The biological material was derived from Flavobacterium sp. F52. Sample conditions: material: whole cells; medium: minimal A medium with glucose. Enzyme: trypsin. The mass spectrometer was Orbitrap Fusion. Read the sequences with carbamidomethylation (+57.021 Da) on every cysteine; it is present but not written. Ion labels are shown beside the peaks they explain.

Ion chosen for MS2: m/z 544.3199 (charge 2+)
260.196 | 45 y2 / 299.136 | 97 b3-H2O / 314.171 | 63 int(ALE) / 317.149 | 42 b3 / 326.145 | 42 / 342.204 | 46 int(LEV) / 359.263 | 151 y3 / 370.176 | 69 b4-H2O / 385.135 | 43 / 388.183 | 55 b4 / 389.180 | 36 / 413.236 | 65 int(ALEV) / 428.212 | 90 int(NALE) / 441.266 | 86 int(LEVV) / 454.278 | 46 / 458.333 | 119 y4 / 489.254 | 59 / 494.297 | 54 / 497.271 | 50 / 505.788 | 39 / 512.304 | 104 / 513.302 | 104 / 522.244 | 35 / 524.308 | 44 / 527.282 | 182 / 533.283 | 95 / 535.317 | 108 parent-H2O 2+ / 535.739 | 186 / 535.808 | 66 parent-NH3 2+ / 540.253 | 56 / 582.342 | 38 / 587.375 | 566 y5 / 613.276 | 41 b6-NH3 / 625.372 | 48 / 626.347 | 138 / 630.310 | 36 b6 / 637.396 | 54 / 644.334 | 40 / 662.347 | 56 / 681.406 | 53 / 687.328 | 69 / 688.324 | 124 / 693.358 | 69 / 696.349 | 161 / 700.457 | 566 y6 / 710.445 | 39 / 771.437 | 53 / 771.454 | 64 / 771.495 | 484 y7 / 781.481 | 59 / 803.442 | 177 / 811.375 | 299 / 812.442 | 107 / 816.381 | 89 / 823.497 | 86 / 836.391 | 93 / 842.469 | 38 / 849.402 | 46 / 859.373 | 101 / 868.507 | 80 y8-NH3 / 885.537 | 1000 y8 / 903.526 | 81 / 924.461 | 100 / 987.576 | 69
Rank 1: TTNALEVVIK (prob. 99%)
PTMs: none
Theoretical neutral mass: 1086.6285 Da
Error: -3.0 ppm
Share of listed intensity explained: 52%
Bonds covered: 7 of 9
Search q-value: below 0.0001
Neutral mass: 1086.625 Da
Residues whose order the peaks leave open: I9-K10